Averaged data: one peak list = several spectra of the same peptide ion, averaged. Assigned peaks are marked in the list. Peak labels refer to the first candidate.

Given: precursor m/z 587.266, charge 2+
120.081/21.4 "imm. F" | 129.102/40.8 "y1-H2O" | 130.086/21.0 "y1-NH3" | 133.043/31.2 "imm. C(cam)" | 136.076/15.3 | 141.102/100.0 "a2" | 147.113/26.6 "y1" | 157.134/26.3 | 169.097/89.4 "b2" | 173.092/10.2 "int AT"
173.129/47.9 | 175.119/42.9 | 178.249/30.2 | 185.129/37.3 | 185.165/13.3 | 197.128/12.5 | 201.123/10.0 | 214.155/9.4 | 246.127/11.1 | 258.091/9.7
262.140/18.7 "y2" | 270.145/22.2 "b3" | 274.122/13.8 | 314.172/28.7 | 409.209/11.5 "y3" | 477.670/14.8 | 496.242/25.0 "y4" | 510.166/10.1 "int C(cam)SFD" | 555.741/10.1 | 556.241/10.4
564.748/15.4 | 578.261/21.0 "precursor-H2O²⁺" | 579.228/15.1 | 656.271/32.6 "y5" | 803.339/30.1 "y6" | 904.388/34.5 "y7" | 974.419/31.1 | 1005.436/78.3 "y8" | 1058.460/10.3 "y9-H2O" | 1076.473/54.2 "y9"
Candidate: PATTFC(cam)SFDK
Assignment confidence: near certain
Formula: C52H76N12O17S

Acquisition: Organism(s): Homo sapiens. Ion dissociation was performed by HCD.